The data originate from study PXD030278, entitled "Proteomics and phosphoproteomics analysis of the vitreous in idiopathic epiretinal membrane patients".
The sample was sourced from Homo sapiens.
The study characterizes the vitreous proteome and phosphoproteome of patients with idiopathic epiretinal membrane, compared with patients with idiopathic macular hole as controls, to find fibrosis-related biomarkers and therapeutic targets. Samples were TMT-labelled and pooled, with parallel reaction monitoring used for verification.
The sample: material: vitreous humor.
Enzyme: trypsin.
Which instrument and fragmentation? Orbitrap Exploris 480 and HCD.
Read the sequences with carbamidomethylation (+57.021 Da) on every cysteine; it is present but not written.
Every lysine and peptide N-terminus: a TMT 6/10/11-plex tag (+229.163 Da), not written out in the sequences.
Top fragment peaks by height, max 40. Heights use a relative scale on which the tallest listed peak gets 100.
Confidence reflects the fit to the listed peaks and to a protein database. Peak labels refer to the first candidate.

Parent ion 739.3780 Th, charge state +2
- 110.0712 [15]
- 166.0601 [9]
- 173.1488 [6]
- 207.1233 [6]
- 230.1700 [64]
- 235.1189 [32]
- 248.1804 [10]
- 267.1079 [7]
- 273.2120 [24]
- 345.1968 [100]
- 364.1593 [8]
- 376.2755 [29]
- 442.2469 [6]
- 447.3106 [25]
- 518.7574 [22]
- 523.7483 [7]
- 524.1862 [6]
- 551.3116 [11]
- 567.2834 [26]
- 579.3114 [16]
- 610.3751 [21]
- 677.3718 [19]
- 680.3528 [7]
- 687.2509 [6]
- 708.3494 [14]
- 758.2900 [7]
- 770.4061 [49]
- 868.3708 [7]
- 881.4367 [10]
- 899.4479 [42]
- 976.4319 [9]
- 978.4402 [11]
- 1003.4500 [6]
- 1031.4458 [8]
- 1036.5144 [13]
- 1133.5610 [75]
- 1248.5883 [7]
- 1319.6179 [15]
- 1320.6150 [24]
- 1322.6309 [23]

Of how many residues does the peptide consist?
Residues: 8.

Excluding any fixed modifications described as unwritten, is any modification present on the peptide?
No, none.

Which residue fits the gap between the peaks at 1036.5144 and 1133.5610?
Difference 97.0466, in line with proline (P) (residue mass 97.0528).

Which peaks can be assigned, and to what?
376.2755 = y(1)+, 447.3106 = y(2)+, 610.3751 = y(3)+, 770.4061 = y(4)+, 899.4479 = y(5)+, 1036.5144 = y(6)+, 518.7574 = y(6)++, 1133.5610 = y(7)+, 567.2834 = y(7)++, 345.1968 = b(1)+, 442.2469 = b(2)+, 579.3114 = b(3)+, 708.3494 = b(4)+, 1031.4458 = b(6)+, 881.4367 = y(5)-H2O+, 551.3116 = a(3)+, 680.3528 = a(4)+, 1003.4500 = a(6)+, 207.1233 = int(PH-CO), 235.1189 = int(PH), 267.1079 = int(HE), 364.1593 = int(PHE), 687.2509 = int(PHECY), 758.2900 = int(PHECYA), 110.0712 = immonium H, 230.1700 = tag ion

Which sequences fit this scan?
1) DPHECYAK | 99%

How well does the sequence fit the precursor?
Referenced to the computed m/z of 739.3791, the error is -1.5 ppm.

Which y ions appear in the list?
y1, y2, y3, y4, y5, y6 and y7.

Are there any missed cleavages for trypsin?
No missed sites.